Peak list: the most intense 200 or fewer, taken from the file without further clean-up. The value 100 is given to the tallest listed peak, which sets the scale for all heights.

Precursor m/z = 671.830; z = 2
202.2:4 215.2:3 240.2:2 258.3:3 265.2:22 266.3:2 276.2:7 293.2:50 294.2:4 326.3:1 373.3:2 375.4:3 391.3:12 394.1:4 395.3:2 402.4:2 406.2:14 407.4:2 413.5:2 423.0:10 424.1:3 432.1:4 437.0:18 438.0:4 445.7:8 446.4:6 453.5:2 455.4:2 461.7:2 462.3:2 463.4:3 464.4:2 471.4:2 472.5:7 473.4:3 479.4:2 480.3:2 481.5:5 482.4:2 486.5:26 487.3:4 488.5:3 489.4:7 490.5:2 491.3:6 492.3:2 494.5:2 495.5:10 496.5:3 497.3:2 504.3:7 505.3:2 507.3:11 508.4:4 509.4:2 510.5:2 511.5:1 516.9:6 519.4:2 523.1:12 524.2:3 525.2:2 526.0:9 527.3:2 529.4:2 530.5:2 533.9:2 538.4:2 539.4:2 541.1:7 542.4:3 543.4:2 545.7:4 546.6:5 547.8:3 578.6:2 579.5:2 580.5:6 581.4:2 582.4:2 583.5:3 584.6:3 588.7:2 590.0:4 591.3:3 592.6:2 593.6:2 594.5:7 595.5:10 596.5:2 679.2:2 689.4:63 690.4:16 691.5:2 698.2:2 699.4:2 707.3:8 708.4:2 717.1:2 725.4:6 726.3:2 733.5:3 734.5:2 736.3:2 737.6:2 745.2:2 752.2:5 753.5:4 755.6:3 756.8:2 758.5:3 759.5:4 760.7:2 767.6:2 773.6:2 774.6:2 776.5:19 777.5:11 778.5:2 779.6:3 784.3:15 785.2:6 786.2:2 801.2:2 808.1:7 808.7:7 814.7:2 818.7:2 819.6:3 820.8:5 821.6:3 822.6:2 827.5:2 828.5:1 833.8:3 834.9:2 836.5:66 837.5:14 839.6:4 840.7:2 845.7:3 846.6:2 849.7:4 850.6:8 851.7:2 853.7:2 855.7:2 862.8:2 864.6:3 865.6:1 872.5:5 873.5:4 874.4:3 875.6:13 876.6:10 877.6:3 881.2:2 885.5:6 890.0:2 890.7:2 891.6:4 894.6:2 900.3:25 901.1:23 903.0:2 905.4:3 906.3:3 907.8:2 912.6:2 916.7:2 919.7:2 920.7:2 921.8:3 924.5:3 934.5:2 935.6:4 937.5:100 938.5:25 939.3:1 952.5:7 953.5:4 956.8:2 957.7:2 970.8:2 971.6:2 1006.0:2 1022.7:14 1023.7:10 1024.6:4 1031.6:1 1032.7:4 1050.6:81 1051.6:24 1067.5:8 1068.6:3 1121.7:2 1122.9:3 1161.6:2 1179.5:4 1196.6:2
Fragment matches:
258.3 y2-18
265.2 a2
276.2 y2
293.2 b2
391.3 y3
406.2 b3
407.4 b3 isotope
479.4 a4
489.4 b4-18
490.5 b4-18 isotope
504.3 y4
505.3 y4 isotope
507.3 b4
508.4 b4 isotope
526.0 y9^2
689.4 y6
690.4 y6 isotope
707.3 b6-18
708.4 b6-18 isotope
725.4 b6
726.3 b6 isotope
836.5 y7
837.5 y7 isotope
937.5 y8
938.5 y8 isotope
952.5 b8
953.5 b8 isotope
1050.6 y9
1051.6 y9 isotope
1067.5 b9
1068.6 b9 isotope
1196.6 b10
Peptide candidates:
1. YEITFANIDEK (prob. 99%)
Elemental formula: C61H91N13O21 | Calculated monoisotopic mass: 1341.6452 Da | Intensity explained: 47% | Bond coverage: 9 of 10 | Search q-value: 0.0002 | Source protein: FecR protein domain-containing protein (Bd3031, Q6MIW4) | Position in protein: 816-826

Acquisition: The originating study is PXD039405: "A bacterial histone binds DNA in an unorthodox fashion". Conditions of this sample: organism: Bdellovibrio bacteriovorus; material: cells; extract: sucrose gradient top fraction (soluble cytosolic proteins); method: LTQ Orbitrap Velos, CID, 120 min stepped gradient. For digestion, trypsin was used. MS2 fragmentation method: CID. The fragment scans are low resolution (about ±0.5 m/z).